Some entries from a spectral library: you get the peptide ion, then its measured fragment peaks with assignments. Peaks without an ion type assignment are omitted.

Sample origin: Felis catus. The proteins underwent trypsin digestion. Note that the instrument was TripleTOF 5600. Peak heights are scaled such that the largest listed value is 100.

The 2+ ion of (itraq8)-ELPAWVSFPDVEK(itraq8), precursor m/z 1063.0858
305.213 12 whole tag
406.260 8 a1
434.254 85 b1
451.317 37 y1
519.342 21 a2
547.334 100 b2
580.350 12 y2
644.384 5 b3
679.431 14 y3
715.423 13 b4
873.497 6 y5-H2O
891.514 36 y5
901.511 15 b5
1000.573 18 b6
1038.560 5 y6
1087.598 5 b7
1125.605 14 y7
1206.663 5 y8-H2O
1216.672 7 b8-H2O
1224.690 8 y8
1234.681 9 b8
Assignment confidence: confident, 99%

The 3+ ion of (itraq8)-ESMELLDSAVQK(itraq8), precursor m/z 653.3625
258.144 6 SAV internal
305.212 14 whole tag
434.253 42 b1
451.315 62 y1
521.286 19 b2
561.361 7 y2-H2O
562.359 17 y2-NH3
579.377 19 y2
624.336 6 a3
634.323 8 b3-H2O
678.439 10 y3
753.374 12 a4
781.370 100 b4
894.457 76 b5
1007.544 6 b6
Assignment confidence: confident, 99%